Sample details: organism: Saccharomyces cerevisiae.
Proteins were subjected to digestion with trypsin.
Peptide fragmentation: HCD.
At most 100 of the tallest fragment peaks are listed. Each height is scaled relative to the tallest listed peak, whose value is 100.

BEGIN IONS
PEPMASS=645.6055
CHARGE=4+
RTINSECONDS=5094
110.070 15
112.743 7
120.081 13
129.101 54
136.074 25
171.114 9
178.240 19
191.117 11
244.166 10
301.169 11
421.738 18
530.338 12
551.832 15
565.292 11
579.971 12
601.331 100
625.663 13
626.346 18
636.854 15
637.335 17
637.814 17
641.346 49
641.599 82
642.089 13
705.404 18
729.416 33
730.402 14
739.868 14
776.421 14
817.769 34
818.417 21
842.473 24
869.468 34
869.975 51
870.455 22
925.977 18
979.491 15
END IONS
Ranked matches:
1. KGSYVGIHSTGFKDFLLKPELSR, probability 0.90
Mods: none | Chemical formula: C119H187N31O33 | Share of listed intensity explained: 63% | Measured neutral mass: 2578.393 Da
Ions assigned:
110.070,immonium H
120.081,immonium F
136.074,immonium Y
171.114,internal GI
301.169,y5^2
421.738,b8^2
551.832,y9^2
579.971,b16^3
601.331,y5
625.663,y16^3
641.346,p-NH3^4
641.599,p-NH3^4 iso1
705.404,b7
729.416,y6
817.769,y22^3
869.468,b16^2
869.975,b16^2 iso1
925.977,b17^2